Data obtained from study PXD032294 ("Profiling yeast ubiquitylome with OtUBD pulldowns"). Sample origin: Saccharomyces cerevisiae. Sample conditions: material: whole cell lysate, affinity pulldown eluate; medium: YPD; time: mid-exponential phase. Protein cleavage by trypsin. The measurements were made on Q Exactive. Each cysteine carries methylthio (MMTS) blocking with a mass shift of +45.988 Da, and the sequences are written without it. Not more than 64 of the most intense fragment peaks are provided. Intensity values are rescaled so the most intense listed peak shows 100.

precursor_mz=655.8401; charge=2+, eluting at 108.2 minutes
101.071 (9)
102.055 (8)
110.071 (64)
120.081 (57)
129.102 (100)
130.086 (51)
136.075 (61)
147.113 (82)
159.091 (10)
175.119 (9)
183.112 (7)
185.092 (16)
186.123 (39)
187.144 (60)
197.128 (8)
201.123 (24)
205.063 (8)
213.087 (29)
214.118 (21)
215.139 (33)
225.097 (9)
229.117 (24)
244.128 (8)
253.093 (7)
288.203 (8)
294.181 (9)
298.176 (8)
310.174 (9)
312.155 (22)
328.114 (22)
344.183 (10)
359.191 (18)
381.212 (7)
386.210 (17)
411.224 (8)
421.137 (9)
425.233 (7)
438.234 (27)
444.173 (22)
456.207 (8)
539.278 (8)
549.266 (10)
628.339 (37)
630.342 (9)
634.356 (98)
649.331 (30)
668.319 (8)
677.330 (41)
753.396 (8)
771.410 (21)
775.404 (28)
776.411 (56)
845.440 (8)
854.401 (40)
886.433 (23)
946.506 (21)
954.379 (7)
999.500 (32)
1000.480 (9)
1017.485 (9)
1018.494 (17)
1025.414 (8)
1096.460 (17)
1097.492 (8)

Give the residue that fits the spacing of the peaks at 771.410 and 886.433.
With a residue mass of 115.027, aspartate (D) matches the gap of 115.023.

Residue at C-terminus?
The residue is lysine (K).

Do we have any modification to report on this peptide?
Yes, the following: cyclisation to pyroglutamate on the N-terminus.

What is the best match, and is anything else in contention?
[Gln->pyro-Glu]-QSILDHPVGSFK 99%

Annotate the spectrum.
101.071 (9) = Imm-Q
102.055 (8) = ?
110.071 (64) = Imm-H
120.081 (57) = Imm-F
129.102 (100) = y1-H2O
130.086 (51) = y1-NH3
136.075 (61) = ?
147.113 (82) = y1
159.091 (10) = ?
175.119 (9) = ?
183.112 (7) = ?
185.092 (16) = ?
186.123 (39) = ?
187.144 (60) = ?
197.128 (8) = ?
201.123 (24) = ?
205.063 (8) = ?
213.087 (29) = ?
214.118 (21) = ?
215.139 (33) = ?
225.097 (9) = ?
229.117 (24) = ?
244.128 (8) = internal VGS
253.093 (7) = ?
288.203 (8) = ?
294.181 (9) = y2
298.176 (8) = ?
310.174 (9) = ?
312.155 (22) = b3
328.114 (22) = ?
344.183 (10) = ?
359.191 (18) = ?
381.212 (7) = y3
386.210 (17) = y7++
411.224 (8) = ?
421.137 (9) = ?
425.233 (7) = b4
438.234 (27) = y4
444.173 (22) = ?
456.207 (8) = ?
539.278 (8) = ?
549.266 (10) = ?
628.339 (37) = ?
630.342 (9) = ?
634.356 (98) = y6
649.331 (30) = a6
668.319 (8) = ?
677.330 (41) = b6
753.396 (8) = y7-H2O
771.410 (21) = y7
775.404 (28) = ?
776.411 (56) = ?
845.440 (8) = ?
854.401 (40) = ?
886.433 (23) = y8
946.506 (21) = ?
954.379 (7) = ?
999.500 (32) = b10-H2O
1000.480 (9) = b10-NH3
1017.485 (9) = b10
1018.494 (17) = ?
1025.414 (8) = ?
1096.460 (17) = ?
1097.492 (8) = ?